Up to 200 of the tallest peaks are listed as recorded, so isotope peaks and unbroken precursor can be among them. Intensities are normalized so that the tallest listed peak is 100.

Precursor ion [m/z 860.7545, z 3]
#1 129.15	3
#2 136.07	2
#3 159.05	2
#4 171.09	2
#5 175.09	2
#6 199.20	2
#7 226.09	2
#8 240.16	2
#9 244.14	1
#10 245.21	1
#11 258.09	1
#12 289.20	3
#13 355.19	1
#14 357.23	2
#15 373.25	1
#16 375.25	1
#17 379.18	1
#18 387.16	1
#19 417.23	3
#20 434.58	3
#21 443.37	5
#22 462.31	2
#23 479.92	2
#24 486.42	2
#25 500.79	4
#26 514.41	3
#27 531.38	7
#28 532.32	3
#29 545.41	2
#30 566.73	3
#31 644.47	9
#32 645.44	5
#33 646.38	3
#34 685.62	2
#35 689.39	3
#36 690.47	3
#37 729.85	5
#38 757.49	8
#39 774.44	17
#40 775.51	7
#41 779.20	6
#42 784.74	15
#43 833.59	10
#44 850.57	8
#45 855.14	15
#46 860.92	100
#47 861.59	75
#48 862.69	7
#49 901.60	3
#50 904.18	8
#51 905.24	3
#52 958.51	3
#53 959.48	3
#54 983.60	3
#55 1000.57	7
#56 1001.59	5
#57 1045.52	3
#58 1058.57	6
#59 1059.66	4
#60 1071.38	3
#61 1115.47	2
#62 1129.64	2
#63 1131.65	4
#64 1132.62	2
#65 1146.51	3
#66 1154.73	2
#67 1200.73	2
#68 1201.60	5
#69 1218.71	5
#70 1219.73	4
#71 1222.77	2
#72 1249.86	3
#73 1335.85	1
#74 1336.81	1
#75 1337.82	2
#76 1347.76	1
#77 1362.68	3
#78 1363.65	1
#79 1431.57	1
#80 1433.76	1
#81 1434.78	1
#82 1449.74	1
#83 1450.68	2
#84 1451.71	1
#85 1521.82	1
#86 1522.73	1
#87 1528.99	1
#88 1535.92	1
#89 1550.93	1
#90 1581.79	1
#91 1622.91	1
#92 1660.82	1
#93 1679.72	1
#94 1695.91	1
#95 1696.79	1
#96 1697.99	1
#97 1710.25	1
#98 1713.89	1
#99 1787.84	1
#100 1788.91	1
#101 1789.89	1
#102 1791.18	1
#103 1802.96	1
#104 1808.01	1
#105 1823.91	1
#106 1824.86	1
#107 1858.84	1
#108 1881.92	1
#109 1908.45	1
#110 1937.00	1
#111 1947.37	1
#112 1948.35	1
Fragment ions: 175.09 = y1 | 289.20 = y2 | 417.23 = y3 | 531.38 = y4 | 644.47 = y5 | 757.49 = y6 | 443.37 = y7^2 | 1000.57 = y8 | 500.79 = y8^2 | 1131.65 = y9 | 1218.71 = y10 | 1347.76 = y11 | 1434.78 = y12 | 1622.91 = y14 | 904.18 = y16^2 | 784.74 = y20^3 | 774.44 = b6 | 958.51 = b8 | 479.92 = b8^2 | 1045.52 = b9 | 1362.68 = b12 | 1449.74 = b13 | 1695.91 = b15 | 1823.91 = b16 | 1937.00 = b17 | 983.60 = y8-17 | 1200.73 = y10-18 | 1201.60 = y10-17 | 1129.64 = b10-17 | 855.14 = parent-18^3 | 532.32 = y4 iso1 | 645.44 = y5 iso1 | 775.51 = b6 iso1 | 1001.59 = y8 iso1 | 1132.62 = y9 iso1 | 1219.73 = y10 iso1 | 1363.65 = b12 iso1 | 1696.79 = b15 iso1 | 1824.86 = b16 iso1
Candidate sequences: {"NDFRLQPSSTSESMDQLLNKNR": 0.99}
Mods: none; Calculated monoisotopic mass: 2579.2398 Da; Error: +0.7 ppm; Share of listed intensity explained: 35%; Bond coverage: 16 of 21; Protein: Ataxin-2 (ATXN2, Q99700); Taxon: Homo sapiens; Measured neutral mass: 2579.242 Da

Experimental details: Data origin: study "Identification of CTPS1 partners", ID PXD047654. Source species: Homo sapiens. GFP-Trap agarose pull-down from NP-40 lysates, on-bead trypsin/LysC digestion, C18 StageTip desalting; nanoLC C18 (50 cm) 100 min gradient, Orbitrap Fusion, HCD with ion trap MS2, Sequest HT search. Sample conditions: strain: HEK293T; material: cells; extract: GFP-Trap immunoprecipitate, on-bead tryptic digest. Digestion: trypsin. Measured on Orbitrap Fusion (HCD). MS2 resolution: low (0.5 m/z tolerance).